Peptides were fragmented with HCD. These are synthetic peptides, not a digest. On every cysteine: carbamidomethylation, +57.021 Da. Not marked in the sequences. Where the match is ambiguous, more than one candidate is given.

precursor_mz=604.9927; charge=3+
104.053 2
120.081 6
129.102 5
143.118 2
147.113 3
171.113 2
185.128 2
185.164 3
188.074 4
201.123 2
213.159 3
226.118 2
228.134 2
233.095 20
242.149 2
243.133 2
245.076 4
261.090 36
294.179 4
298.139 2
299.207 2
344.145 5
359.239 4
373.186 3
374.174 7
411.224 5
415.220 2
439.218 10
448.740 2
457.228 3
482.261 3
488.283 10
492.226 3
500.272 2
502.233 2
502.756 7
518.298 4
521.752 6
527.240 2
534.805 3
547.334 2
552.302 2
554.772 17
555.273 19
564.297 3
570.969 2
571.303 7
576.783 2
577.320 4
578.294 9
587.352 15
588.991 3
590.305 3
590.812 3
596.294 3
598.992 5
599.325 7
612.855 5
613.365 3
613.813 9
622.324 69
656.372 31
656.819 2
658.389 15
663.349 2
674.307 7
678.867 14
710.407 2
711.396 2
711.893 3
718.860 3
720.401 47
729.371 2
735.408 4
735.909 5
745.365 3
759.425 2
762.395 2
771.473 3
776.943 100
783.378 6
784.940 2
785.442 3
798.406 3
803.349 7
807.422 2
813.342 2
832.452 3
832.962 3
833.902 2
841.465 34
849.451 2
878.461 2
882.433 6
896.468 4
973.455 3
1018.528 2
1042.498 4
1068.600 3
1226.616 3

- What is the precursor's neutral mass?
  That works out to 1811.956 Da: (m/z − 1.00728) × 3.

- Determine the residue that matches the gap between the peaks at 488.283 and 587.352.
  The observed gap, 99.069, agrees with the residue mass of valine (V), 99.068.

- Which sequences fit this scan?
  MELQSRPEALAVELAR, probability 0.99

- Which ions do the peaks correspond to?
  imm(M) = 104.05, int AV-28 = 143.12, int AV = 171.11, int AL = 185.13, a2 = 233.10, int LQ = 242.15, int EL = 243.13, b2 = 261.09, y5^2 = 294.18, int PEA = 298.14, y3 = 359.24, b6^2 = 373.19, b3 = 374.17, int PEAL = 411.22, int PEALA = 482.26, y4 = 488.28, b4 = 502.23, y14^3 = 518.30, b9^2 = 521.75, y10^2 = 534.81, b10^2 = 578.29, y5 = 587.35, precursor-18^3 = 598.99, precursor-18^3 M+1 = 599.33, y11^2 = 612.86, b11^2 = 613.81, y12^2 = 656.37, y6 = 658.39, b12^2 = 663.35, y13-18^2 = 711.40, y13-17^2 = 711.89, b13-18^2 = 718.86, y13^2 = 720.40, b6 = 745.37, y7 = 771.47, y14^2 = 776.94, y15-18^2 = 832.45, y15^2 = 841.47, b9 = 1042.50, y10 = 1068.60, b11 = 1226.62